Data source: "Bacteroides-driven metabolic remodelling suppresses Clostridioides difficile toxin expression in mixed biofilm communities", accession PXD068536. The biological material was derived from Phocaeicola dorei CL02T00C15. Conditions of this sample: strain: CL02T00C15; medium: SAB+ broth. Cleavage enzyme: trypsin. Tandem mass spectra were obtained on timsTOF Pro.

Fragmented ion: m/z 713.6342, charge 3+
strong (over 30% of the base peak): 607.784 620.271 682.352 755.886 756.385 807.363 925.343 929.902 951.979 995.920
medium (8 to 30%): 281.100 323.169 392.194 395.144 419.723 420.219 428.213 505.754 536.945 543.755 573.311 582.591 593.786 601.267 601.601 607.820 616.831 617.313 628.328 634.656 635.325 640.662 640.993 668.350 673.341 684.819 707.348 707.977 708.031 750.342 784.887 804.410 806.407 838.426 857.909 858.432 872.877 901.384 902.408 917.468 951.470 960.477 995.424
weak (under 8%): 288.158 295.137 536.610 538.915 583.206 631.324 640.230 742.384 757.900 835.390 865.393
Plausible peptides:
1. KEDKPEMPMGAPGMGGMGGMM (0.99)
Modifications: none
Chemical formula: C86H143N23O28S6
Monoisotopic mass: 2137.8797 Da
Error: +0.5 ppm
Intensity explained: 34%
Source protein: Chaperonin GroEL (groL, A0AA95HUB2)
Taxon: Phocaeicola dorei
Residues the ladder does not order: K1-M9, G10-A11, P12-G13
Peak identities: {"y2": 281.10, "y4": 395.14, "b9++": 543.76, "y6": 583.21, "b11++": 607.78, "y7": 640.23, "b13++": 684.82, "b14++": 750.34, "b16++": 807.36, "b17++": 872.88, "y10": 925.34, "b19++": 929.90, "b20++": 995.42, "b20++ M+1": 995.92}